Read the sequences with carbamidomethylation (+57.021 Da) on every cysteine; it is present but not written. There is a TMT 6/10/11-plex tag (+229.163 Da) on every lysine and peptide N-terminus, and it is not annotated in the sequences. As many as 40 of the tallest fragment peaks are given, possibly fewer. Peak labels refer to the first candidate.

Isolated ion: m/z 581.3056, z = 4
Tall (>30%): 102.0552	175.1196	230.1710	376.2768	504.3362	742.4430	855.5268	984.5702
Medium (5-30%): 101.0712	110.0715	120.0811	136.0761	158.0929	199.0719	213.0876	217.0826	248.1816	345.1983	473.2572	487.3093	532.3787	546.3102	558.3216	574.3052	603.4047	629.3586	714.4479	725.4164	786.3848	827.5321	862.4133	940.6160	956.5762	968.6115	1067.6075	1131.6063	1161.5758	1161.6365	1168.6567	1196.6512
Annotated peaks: y1+ 376.2768, y2+ 504.3362, y3+ 603.4047, b3+ 558.3216, b4+ 629.3586, b5+ 742.4430, b6+ 855.5268, b7+ 984.5702, b8+ 1131.6063, y2-NH3+ 487.3093, b5-NH3+ 725.4164, b8-CH4SO+ 1067.6075, b9-CH4SO+ 1196.6512, a5+ 714.4479, a6+ 827.5321, a7+ 956.5762, int(ES-H2O) 199.0719, int(ES) 217.0826, Q immonium 101.0712, E immonium 102.0552, cleaved tag 230.1710
ID: RGDALIEM[Oxidation]ESEQDVQK
Match confidence: 0.99
Modified residues: oxidation on M8; Elemental formula: C91[13C]8H166N24[15N]2O35S; Calculated monoisotopic mass: 2321.1939 Da; Mass error: -0.2 ppm; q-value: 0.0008; Protein: G-rich sequence factor 1 (GRSF1, Q12849); Location: 193-208; Observed mass: 2321.193 Da; Residues whose order the peaks leave open: R1-D3, E9-D13

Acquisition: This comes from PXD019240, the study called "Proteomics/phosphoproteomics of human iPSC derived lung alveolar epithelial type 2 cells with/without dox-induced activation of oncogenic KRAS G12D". The sample analysed here came from Homo sapiens. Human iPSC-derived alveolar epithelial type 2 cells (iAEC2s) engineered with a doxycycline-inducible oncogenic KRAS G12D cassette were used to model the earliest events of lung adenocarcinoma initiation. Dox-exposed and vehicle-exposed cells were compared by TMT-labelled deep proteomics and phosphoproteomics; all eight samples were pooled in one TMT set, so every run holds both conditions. Experimental condition: strain: iPSC line with NKX2-1 GFP and SFTPC tdTomato reporters; material: iPSC-derived alveolar epithelial type 2 cells; genotype: doxycycline-inducible KRAS G12D in AAVS1; extract: whole proteome; tmt mix: doxycycline vs vehicle. Digestion: trypsin. Spectra were acquired on Q Exactive HF-X. Fragments with a clear isotope pattern were recalculated as singly charged ions.